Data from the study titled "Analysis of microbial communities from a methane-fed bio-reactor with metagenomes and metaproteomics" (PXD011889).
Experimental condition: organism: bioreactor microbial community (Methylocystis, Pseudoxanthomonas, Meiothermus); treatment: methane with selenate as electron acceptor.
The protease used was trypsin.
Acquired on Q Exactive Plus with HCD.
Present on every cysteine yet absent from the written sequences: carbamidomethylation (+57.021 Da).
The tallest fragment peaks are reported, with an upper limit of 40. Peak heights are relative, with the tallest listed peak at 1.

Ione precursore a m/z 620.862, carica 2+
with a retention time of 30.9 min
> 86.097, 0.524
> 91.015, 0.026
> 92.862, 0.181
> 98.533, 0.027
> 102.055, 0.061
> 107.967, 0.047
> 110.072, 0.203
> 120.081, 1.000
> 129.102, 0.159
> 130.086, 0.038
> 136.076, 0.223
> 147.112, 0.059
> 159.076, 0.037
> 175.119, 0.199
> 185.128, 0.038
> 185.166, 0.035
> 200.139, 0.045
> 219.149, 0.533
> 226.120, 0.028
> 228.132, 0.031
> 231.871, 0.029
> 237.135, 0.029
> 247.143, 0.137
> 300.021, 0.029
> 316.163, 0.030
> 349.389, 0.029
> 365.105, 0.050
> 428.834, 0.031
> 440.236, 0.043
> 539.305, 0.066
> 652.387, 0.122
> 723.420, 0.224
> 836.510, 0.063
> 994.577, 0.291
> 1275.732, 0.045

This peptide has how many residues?
11 residues long.

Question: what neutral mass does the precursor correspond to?
The value is 1239.709 Da, the product of (m/z − 1.00728) and 2.

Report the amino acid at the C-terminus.
Arginine, written R.

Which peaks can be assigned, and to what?
120.081 is imm F, 219.149 is a2, 86.097 is imm L/I, 994.577 is y9, 723.420 is y6, 110.072 is imm H, 175.119 is y1, 247.143 is b2, 652.387 is y5, 539.305 is y4, 836.510 is y7, 440.236 is y3, 185.128 is int(AI), 159.076 is int(SA), 316.163 is b3-H2O, 237.135 is int(VH)

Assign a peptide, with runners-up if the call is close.
FVSAIALVHQR - 0.99